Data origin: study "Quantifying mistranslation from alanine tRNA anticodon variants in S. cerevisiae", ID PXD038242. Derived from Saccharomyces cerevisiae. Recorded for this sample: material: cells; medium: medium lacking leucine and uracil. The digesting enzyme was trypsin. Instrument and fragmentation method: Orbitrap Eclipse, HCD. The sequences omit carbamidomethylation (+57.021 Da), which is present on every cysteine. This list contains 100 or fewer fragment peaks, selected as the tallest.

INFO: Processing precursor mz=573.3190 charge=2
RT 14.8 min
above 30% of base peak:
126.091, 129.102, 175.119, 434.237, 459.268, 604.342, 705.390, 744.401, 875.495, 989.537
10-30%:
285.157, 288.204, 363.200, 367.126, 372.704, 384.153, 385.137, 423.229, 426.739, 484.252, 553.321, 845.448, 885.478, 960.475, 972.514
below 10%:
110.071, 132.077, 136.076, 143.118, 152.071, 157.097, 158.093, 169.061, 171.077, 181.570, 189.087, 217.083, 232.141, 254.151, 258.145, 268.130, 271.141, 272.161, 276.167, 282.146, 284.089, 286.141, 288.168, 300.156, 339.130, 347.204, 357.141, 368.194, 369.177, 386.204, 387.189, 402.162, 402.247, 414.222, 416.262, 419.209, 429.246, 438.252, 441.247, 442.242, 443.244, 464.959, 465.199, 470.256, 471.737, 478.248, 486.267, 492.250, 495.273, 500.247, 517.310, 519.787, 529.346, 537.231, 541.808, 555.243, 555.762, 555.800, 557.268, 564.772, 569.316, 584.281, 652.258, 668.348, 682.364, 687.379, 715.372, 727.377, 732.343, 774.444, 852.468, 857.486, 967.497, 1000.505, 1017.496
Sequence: GVNK[+42.0106]TK[+42.0106]ASTR (fairly confident)
Formula: C47H84N16O17
Calculated mass: 1144.6200 Da
Precursor error: +3.0 ppm
Intensity explained: 52%
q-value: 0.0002
Source protein: Putative ATP-dependent RNA helicase YLR419W (YLR419W, Q06698)
Fragment assignments:
175.119 → y1
276.167 → y2
363.200 → y3
434.237 → y4
604.342 → y5
705.390 → y6
875.495 → y7
438.252 → y7^2
989.537 → y8
495.273 → y8^2
157.097 → b2
271.141 → b3
441.247 → b4
486.267 → b9^2
158.093 → y1-NH3
687.379 → y6-H2O
857.486 → y7-H2O
429.246 → y7-H2O^2
972.514 → y8-NH3
129.102 → a2
171.077 → internal ST-H2O
189.087 → internal ST
254.151 → internal K[+42.0106]T-H2O
272.161 → internal K[+42.0106]T
285.157 → internal NK[+42.0106]
368.194 → internal NK[+42.0106]T-H2O
386.204 → internal NK[+42.0106]T
126.091 → immonium K(ac)-NH3
143.118 → immonium K(ac)